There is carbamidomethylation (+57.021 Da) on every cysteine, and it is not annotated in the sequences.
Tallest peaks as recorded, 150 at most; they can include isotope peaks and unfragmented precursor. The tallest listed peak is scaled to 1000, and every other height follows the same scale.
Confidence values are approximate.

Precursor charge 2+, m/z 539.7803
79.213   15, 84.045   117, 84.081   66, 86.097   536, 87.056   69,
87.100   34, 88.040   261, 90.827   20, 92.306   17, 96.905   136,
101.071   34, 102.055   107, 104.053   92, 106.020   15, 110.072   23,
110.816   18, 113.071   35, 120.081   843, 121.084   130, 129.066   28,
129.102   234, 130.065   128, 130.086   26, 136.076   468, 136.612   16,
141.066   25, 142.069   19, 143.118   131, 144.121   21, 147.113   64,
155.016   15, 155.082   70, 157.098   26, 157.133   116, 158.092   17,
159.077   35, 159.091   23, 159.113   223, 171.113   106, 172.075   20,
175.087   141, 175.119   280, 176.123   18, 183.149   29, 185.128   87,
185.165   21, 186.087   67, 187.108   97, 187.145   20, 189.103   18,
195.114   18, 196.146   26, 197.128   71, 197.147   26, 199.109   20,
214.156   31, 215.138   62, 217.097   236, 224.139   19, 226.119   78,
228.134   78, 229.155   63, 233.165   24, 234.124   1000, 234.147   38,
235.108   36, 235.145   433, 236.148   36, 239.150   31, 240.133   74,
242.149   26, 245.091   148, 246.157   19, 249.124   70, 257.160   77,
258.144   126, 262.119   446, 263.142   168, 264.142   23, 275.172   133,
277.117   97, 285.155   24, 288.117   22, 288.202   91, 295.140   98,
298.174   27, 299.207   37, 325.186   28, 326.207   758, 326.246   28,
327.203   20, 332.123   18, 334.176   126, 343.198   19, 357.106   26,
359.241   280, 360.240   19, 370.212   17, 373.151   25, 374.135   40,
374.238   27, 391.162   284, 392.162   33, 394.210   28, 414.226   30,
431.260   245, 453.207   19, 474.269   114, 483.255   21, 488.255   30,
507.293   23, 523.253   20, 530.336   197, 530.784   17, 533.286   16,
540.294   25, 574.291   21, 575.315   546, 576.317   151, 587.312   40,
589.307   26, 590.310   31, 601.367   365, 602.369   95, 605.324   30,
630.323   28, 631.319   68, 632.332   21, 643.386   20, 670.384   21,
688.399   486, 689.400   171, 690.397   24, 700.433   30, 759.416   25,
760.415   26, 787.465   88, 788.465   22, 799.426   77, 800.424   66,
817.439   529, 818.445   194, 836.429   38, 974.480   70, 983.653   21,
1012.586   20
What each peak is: 84.045 is immonium E-H2O, 86.097 is immonium L/I, 87.056 is a1, 87.100 is immonium L/I 13C, 88.040 is immonium D, 102.055 is immonium E, 120.081 is immonium F, 121.084 is immonium F 13C, 157.133 is int AI-CO, 158.092 is y1-NH3, 175.119 is y1, 176.123 is y1 13C, 185.128 is int AI, 187.145 is int IT-CO, 197.128 is int IT-H2O, 215.138 is int IT, 234.124 is a2, 245.091 is b2-NH3, 249.124 is int FE-CO, 262.119 is b2, 277.117 is int FE, 288.117 is int TDA, 288.202 is y2, 359.241 is y3, 373.151 is b3-H2O, 374.135 is b3-NH3, 391.162 is b3, 392.162 is b3 13C, 474.269 is y4, 575.315 is y5, 576.317 is y5 13C, 670.384 is y6-H2O, 688.399 is y6, 689.400 is y6 13C, 690.397 is y6 13C2, 799.426 is y7-H2O, 800.424 is y7-H2O 13C, 817.439 is y7, 818.445 is y7 13C
Likeliest peptide: NFEITDAIR (0.99)
Modified residues: none
Elemental formula: C47H75N13O16
Calculated monoisotopic mass: 1077.5455 Da
Precursor error: +0.5 ppm
Matched intensity: 51%
Cleavages seen: 7 of 8
Measured neutral mass: 1077.546 Da
Order taken from the database: N1-F2

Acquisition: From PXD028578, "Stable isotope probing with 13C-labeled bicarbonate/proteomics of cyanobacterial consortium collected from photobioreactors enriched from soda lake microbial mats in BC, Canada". Recorded for this sample: organism: cyanobacterial consortium (Candidatus Phormidium alkaliphilum with heterotrophic bacteria); material: cell pellet; treatment: 13C-bicarbonate (2% 13C); setting: stirred photobioreactor, 16:8 h light:dark. Protein digestion was performed with trypsin. Spectra from Q Exactive, fragmentation method HCD.